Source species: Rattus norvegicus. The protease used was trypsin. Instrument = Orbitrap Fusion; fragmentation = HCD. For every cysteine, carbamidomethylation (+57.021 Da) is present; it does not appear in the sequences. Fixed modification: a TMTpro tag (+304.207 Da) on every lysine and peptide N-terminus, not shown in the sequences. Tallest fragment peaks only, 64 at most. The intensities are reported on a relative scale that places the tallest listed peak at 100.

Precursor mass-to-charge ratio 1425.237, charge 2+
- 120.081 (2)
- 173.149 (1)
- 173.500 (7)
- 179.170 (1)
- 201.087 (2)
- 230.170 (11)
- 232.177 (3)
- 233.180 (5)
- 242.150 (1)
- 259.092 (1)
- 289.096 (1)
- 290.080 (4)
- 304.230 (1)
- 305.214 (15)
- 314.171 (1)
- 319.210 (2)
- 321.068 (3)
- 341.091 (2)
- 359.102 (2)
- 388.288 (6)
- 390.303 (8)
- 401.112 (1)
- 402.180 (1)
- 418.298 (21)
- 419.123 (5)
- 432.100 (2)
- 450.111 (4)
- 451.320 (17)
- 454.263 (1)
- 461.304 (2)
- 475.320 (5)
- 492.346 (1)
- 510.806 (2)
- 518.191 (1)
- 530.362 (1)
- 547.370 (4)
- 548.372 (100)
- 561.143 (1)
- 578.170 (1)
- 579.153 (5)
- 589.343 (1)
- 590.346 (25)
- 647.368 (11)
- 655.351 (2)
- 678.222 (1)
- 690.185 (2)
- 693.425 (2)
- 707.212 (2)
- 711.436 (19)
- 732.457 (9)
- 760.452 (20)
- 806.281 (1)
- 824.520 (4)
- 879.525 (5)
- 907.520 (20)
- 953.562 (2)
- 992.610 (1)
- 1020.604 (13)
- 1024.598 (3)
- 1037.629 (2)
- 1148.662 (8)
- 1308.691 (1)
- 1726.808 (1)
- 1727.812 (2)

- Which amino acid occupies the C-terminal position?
  The residue is lysine (K).

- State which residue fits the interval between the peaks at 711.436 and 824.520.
  They sit 113.084 apart, and that matches leucine or isoleucine (L/I) (residue mass 113.084).

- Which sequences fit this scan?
  LGDGLFLQCCEEVAELYPK (0.99)

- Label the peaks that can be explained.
  immonium F at 120.081, int(AE) at 201.087, int(LQ) at 242.150, int(EE) at 259.092, int(QC) at 289.096, int(CE) at 290.080, whole tag at 305.214, int(AEL) at 314.171, int(CC) at 321.068, a1+ at 390.303, int(CEE-H2O) at 401.112, int(LQC) at 402.180, b1+ at 418.298, int(CEE) at 419.123, int(CCE-H2O) at 432.100, int(CCE) at 450.111, y1+ at 451.320, b2+ at 475.320, int(CEEV) at 518.191, y2-H2O+ at 530.362, y2+ at 548.372, int(QCCE) at 578.170, int(CCEE) at 579.153, b3+ at 590.346, b4+ at 647.368, y3-H2O+ at 693.425, y3+ at 711.436, a5+ at 732.457, b5+ at 760.452, y4+ at 824.520, a6+ at 879.525, b6+ at 907.520, y5+ at 953.562, a7+ at 992.610, b7+ at 1020.604, y6+ at 1024.598, b8+ at 1148.662, b9+ at 1308.691, b12+ at 1726.808, b12+ isotope at 1727.812